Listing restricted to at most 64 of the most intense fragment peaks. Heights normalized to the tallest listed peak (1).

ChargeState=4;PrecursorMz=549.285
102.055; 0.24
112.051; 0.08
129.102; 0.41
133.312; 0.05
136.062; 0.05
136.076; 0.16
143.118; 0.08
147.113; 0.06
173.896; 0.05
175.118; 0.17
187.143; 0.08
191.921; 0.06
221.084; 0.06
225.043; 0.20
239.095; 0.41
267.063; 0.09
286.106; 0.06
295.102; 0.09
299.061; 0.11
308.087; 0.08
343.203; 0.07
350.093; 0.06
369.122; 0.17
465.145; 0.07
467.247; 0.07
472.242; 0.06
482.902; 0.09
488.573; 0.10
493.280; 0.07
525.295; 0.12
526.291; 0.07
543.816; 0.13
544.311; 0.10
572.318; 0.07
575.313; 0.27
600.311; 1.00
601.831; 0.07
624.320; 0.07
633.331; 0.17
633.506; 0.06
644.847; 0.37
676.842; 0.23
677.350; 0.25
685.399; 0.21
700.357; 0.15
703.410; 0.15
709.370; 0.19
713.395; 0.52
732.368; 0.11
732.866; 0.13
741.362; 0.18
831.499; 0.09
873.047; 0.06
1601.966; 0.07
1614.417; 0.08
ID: LRSDAGLESDTAM(+15.99)KKGETLR, probability 90%
Elemental formula: C89H156N28O34S
Calculated mass: 2193.1059 Da
Protein's organism: Homo sapiens
Residues whose order the peaks leave open: L1-G6, D10-T11, A12-M13, G16-L19
What each peak is: 600.311: b6, 713.395: b7, 644.847: y12-CH4SO++, 575.313: y5, 102.055: E immonium, 676.842: y12++, 685.399: y6-H2O, 709.370: y13-CH4SO++, 741.362: y13++, 633.331: y11++, 175.118: y1, 703.410: y6, 732.866: y13-NH3++, 525.295: y9++, 732.368: y13-H2O++, 831.499: y7, 572.318: a6, 624.320: y11-H2O++, 343.203: y6-H2O++

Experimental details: Species sampled: Homo sapiens. Sample conditions: treatment: untreated. The protein sample was treated with trypsin for digestion. The fragmentation method was HCD, and the measurements were made on Orbitrap Exploris 240.